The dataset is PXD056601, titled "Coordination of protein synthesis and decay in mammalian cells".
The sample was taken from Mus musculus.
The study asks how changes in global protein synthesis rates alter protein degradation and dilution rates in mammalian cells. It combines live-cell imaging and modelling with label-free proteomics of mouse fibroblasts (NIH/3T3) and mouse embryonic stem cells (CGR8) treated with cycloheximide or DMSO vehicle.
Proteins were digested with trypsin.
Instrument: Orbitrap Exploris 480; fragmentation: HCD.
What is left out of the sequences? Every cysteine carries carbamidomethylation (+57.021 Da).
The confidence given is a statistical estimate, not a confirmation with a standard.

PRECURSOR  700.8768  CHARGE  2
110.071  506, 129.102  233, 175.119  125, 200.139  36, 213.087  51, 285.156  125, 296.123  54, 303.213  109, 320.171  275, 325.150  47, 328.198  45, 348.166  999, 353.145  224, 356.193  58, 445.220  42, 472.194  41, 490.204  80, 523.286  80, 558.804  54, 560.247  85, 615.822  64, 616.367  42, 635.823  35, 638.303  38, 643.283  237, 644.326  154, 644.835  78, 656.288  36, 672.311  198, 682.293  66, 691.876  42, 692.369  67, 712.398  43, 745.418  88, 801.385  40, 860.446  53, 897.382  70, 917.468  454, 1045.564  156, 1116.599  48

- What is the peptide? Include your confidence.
    IGNAKGDEALEKR (99%)

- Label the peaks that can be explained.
  m/z 917.47: y8
m/z 1045.56: y9
m/z 285.16: b3
m/z 175.12: y1
m/z 303.21: y2
m/z 745.42: y6
m/z 523.29: y9²⁺
m/z 692.37: p-NH3²⁺
m/z 615.82: y11²⁺
m/z 356.19: b4
m/z 558.80: y10²⁺
m/z 860.45: y7
m/z 1116.60: y10
m/z 328.20: a4
m/z 691.88: p-H2O²⁺
m/z 635.82: y12-NH3²⁺

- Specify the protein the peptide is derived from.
  Phosphoserine aminotransferase (Psat1, Q99K85), residues 307 to 319.

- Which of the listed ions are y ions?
  y1, y2, y6, y7, y8, y9, y10 and y11.